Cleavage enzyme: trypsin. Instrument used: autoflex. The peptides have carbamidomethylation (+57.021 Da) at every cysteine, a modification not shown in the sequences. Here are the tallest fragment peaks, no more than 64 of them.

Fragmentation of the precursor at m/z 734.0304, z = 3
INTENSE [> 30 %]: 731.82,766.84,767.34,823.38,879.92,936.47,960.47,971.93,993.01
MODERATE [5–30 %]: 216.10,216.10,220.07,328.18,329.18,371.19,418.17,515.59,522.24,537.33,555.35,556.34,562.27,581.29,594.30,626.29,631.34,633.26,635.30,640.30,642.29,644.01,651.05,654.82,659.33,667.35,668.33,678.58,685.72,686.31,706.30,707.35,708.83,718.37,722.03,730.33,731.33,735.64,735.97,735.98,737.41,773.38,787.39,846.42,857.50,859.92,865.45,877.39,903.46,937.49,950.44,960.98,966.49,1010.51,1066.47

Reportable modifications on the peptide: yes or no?
Yes, the following: deamidation on N11.

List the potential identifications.
SQLLLLACVHN(+0.98)YQPCVQR (very likely)

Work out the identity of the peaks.
  993.01 y16(2+)
  936.47 y15(2+)
  879.92 y14(2+)
  823.38 y13(2+)
  767.34 y12(2+)+i
  766.84 y12(2+)
  329.18 b3
  731.33 y11(2+)
  950.44 y7
  659.33 y5
  216.10 b2
  555.35 b5
  562.27 y4
  787.39 y6
  537.33 b5-H2O
  707.35 b12(2+)

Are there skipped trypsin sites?
No, none.

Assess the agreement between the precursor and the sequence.
Theory gives m/z 734.0382; the error is then -10.7 ppm.

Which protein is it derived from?
Endoplasmic reticulum aminopeptidase 1 (ERAP1, Q9NZ08), residues 729 to 746.

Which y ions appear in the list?
y4, y5, y6, y7, y11, y12, y13, y14, y15 and y16.